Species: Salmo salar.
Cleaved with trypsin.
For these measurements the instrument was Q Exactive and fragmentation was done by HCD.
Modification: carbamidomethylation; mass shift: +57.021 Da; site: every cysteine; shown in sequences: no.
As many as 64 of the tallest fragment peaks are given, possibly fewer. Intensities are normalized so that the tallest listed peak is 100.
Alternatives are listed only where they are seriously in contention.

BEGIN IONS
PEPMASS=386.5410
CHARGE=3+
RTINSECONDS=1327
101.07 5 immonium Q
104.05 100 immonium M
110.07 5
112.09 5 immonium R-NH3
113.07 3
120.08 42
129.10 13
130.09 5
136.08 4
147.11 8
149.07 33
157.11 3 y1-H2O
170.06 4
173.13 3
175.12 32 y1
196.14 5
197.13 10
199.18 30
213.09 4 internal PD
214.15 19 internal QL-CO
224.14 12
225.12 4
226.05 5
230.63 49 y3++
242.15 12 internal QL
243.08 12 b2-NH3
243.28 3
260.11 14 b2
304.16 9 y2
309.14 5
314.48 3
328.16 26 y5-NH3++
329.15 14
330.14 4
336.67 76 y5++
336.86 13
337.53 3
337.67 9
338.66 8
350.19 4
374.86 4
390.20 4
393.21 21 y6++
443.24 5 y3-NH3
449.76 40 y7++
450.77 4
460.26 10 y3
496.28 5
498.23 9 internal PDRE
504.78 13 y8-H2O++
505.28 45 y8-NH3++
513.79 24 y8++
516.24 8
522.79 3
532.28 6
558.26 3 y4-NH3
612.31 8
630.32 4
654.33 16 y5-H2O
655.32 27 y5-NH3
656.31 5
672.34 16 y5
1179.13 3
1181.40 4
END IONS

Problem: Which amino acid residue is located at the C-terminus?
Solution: Arginine, symbol R.

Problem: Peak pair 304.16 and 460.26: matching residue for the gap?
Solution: The step is 156.10; arginine (R) has residue mass 156.10 and matches it.

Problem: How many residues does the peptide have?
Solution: 9 residues long.

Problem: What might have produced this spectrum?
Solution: MQLIPDRER
How sure: 99%

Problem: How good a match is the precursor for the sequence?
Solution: The m/z should be 386.5414 in theory, so the error is -1.0 ppm.